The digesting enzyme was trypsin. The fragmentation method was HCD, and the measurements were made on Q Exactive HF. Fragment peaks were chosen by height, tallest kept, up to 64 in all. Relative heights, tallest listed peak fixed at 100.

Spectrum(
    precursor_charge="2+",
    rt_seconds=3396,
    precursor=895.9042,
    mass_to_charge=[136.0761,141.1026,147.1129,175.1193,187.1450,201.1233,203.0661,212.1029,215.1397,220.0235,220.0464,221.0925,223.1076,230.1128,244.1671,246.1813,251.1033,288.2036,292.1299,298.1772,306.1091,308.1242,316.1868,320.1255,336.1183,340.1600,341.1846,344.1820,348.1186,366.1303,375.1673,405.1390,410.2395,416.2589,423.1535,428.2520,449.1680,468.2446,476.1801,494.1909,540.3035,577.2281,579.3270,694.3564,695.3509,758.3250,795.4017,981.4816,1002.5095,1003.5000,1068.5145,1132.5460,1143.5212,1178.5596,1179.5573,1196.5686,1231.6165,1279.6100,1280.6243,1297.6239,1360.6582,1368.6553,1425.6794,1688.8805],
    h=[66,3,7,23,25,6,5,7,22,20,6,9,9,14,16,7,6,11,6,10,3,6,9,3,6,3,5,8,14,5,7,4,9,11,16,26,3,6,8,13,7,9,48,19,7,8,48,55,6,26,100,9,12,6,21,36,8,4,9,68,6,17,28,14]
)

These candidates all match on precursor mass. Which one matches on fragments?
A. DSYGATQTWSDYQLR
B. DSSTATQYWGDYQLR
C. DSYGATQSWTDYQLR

Answer: C
Count the b and y ions that match: 14 for A, 6 for B and 16 for C.

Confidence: almost certain, 99%
Peak identities:
m/z 175.1193: y1 +R
m/z 288.2036: y2 +L
m/z 416.2589: y3 +Q
m/z 579.3270: y4 +Y
m/z 694.3564: y5 +D
m/z 795.4017: y6 +T
m/z 981.4816: y7 +W
m/z 1068.5145: y8 +S
m/z 1196.5686: y9 +Q
m/z 1297.6239: y10 +T
m/z 1368.6553: y11 +A
m/z 1425.6794: y12 +G
m/z 203.0661: b2 +DS
m/z 366.1303: b3 +Y
m/z 423.1535: b4 +G
m/z 494.1909: b5 +A
m/z 1178.5596: y9-H2O
m/z 1179.5573: y9-NH3
m/z 1279.6100: y10-H2O
m/z 348.1186: b3-H2O
m/z 405.1390: b4-H2O
m/z 476.1801: b5-H2O
m/z 577.2281: b6-H2O
m/z 212.1029: int TQ-H2O
m/z 221.0925: int YG
m/z 223.1076: int SY-CO
m/z 230.1128: int TQ
m/z 251.1033: int SY
m/z 292.1299: int YQ
m/z 308.1242: int SYG
m/z 375.1673: int SWT
m/z 136.0761: immonium Y